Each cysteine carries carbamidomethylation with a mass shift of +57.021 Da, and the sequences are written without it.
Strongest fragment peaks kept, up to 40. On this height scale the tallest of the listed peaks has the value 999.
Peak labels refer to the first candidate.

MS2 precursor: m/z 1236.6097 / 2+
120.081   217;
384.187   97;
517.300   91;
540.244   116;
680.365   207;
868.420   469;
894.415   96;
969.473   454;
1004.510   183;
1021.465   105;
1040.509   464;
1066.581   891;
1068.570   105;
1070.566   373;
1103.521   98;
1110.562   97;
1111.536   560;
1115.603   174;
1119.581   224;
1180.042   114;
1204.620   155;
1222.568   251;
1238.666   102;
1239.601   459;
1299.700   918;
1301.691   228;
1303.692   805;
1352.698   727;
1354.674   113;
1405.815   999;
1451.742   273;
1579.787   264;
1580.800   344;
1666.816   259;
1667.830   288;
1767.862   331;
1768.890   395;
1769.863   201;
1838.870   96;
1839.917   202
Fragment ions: 517.300 y4, 680.365 y5, 868.420 y7, 969.473 y8, 1040.509 y9, 1111.536 y10, 1239.601 y11, 1352.698 y12, 1451.742 y13, 1579.787 y15, 1666.816 y16, 1767.862 y17, 1021.465 b12, 1222.568 y11-17, 1110.562 y23-18^2, 120.081 imm F, 1580.800 y15 iso1, 1667.830 y16 iso1
Top hit: FSSSGPAATSGAVLQAATGMYEQLK
Chance of being right: 99%
Other contenders: none found
Mods: none
Formula: C107H170N28O37S
Mass error: +1.9 ppm
Intensity explained: 47%
Cleavages seen: 12 of 24
Protein's organism: Homo sapiens
Neutral mass: 2471.205 Da
Residues whose order the peaks leave open: F1-A8, G11-A12, G19-M20, E22-K25

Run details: The sample under study is from Homo sapiens. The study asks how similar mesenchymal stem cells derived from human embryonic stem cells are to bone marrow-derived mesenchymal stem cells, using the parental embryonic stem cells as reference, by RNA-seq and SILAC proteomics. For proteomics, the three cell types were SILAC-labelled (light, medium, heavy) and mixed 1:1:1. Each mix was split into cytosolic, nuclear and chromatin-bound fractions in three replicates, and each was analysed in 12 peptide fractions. Sample conditions: material: cultured cells; method: SILAC triplex (light, medium, heavy), Q Exactive HCD DDA; mixed cell types: embryonic stem cells, embryonic stem cell-derived MSC, bone marrow-derived MSC; extract: nuclear protein fraction; fraction: 5. Fragmentation | HCD.